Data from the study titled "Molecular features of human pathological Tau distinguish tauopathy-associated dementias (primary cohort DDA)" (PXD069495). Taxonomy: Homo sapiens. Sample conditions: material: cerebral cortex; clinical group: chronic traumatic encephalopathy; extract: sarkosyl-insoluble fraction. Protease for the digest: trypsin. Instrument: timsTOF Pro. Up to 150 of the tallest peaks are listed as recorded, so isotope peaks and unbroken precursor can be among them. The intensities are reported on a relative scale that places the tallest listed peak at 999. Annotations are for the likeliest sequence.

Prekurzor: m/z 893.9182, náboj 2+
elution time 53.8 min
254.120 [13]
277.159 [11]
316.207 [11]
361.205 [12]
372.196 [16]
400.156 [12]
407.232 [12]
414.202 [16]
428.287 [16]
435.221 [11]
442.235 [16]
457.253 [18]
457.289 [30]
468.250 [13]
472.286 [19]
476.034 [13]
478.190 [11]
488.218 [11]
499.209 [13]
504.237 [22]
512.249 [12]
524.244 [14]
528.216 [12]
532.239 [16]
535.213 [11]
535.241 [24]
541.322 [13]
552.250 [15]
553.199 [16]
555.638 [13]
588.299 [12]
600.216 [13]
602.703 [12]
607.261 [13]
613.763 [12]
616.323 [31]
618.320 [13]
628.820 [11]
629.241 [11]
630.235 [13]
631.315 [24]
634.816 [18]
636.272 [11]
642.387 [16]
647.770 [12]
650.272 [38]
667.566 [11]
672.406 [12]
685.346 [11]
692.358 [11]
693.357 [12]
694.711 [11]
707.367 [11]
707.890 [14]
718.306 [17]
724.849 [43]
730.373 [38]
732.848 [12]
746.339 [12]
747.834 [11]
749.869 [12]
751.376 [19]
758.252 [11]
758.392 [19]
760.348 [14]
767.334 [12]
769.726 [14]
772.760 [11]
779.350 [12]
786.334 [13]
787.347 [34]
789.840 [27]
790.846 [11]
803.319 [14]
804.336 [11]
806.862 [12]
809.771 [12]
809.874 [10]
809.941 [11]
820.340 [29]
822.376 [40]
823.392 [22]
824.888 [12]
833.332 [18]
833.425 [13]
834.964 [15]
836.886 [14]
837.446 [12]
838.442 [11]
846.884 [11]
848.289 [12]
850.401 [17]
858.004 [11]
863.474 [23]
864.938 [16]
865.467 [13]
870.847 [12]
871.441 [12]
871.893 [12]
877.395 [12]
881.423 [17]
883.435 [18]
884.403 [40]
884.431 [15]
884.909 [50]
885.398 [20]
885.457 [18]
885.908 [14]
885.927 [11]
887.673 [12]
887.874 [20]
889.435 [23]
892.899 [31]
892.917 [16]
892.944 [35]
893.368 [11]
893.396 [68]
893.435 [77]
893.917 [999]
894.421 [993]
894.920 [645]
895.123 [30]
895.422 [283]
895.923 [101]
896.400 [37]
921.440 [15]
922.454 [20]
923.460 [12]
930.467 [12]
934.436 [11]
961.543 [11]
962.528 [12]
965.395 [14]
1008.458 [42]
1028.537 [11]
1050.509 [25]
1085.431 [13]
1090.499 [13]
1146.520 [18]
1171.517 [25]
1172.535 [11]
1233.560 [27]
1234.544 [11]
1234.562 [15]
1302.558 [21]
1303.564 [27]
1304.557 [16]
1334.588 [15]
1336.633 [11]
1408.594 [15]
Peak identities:
  361.205 y2
  468.250 b5-NH3
  535.241 y3
  616.323 b6
  650.272 y4
  806.862 b14²⁺
  850.401 y6
  884.909 prec-H2O²⁺
  893.917 prec²⁺
  894.421 prec²⁺ 13C
  894.920 prec²⁺ 13C2
  895.422 prec²⁺ 13C3
  1008.458 y8
  1171.517 y9
  1302.558 y10
  1303.564 y10 13C
  1304.557 y10 13C2
Likeliest peptide: KGADIMYTGTVDC[Propionamide]WR
Confidence: near certain
Modified residues: propionamide on C13 | Molecular formula: C77H119N21O24S2 | Bonds covered: 8 of 14 | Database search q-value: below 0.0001 | Neutral mass: 1785.822 Da | Order not shown by the fragments: K1-I5, T8-G9, T10-V11